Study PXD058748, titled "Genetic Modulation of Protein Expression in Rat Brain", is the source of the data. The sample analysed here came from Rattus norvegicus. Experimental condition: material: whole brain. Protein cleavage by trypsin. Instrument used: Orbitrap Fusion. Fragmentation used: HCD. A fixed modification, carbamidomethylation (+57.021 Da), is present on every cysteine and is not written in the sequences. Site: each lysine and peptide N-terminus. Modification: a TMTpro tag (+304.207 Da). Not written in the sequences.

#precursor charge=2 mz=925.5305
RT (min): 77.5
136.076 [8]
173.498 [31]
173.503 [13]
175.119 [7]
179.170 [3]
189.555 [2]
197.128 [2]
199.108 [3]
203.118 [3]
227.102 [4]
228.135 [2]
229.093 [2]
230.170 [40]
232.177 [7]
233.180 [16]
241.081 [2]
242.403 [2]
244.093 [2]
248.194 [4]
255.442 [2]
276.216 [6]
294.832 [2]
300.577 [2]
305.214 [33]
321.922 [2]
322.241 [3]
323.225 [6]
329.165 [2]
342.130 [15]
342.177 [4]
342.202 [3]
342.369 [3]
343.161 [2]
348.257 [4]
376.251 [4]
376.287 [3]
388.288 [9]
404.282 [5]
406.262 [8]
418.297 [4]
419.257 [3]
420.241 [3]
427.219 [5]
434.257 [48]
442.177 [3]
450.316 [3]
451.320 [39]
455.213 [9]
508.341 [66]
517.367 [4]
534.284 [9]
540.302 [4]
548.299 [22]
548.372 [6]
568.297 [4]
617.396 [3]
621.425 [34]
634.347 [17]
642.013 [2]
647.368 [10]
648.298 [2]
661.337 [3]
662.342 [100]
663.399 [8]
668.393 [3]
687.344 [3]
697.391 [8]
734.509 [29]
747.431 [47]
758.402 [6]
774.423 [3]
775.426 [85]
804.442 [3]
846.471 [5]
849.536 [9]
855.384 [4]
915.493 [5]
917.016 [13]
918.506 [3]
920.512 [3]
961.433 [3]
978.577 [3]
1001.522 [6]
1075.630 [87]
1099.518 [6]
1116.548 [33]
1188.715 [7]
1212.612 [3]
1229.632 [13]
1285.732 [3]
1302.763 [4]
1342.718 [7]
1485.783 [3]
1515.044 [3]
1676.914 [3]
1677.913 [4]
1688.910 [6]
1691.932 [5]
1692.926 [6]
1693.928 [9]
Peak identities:
- y1 +K, 451.320
- y2 +G, 508.341
- y3 +L, 621.425
- y4 +I, 734.509
- y5 +D, 849.536
- y6 +E, 978.577
- y7 +P, 1075.630
- y8 +L, 1188.715
- y9 +N, 1302.763
- b1 +E, 434.257
- b2 +N, 548.299
- b3 +N, 662.342
- b4 +L, 775.426
- b6 +PE, 1001.522
- b7 +D, 1116.548
- b8 +I, 1229.632
- b9 +L, 1342.718
- y9-NH3, 1285.732
- b4-NH3, 758.402
- b7-NH3, 1099.518
- b8-NH3, 1212.612
- a1, 406.262
- a3, 634.347
- a4, 747.431
- precursor-NH3²⁺, 917.016
- PE-CO internal, 199.108
- PE internal, 227.102
- NL internal, 228.135
- NN internal, 229.093
- PED internal, 342.130
- NNL internal, 342.177
- DIL internal, 342.202
- LPED internal, 455.213
- PEDIL internal, 568.297
- tag ion, 305.214
Leading candidate: ENNLPEDILGK (99%)
Modified residues: only the fixed ones
Molecular formula: C69[13C]14H138N16[15N]4O26
Mass error: +1.2 ppm
Matched intensity: 69%
Source protein: Disks large-associated protein 1 (Dlgap1, P97836)
Location: 835-845
Measured neutral mass: 1849.046 Da